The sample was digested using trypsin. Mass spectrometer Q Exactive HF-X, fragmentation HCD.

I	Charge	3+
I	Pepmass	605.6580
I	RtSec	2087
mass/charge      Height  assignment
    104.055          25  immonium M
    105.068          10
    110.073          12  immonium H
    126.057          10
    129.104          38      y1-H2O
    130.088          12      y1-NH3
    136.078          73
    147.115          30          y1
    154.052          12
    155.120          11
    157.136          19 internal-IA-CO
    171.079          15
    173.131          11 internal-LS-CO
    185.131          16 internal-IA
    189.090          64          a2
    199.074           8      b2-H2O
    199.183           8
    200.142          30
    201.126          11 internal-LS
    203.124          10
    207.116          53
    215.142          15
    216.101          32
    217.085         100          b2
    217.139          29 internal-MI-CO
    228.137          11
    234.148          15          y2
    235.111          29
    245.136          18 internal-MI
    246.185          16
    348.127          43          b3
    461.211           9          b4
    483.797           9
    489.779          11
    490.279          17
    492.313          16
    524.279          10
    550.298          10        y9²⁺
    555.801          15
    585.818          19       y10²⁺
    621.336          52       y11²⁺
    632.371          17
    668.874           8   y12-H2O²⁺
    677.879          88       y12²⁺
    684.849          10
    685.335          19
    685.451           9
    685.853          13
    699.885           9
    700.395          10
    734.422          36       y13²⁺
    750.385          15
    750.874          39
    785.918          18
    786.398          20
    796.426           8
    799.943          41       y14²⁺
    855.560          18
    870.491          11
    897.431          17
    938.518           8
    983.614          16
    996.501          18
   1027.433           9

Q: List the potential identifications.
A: SEMIIAATQHKEELSK (99%)

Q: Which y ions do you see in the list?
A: y1, y2, y9, y10, y11, y12, y13 and y14.

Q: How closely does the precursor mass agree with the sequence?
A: That is an error of +15.3 ppm, since the calculated m/z is 605.6487.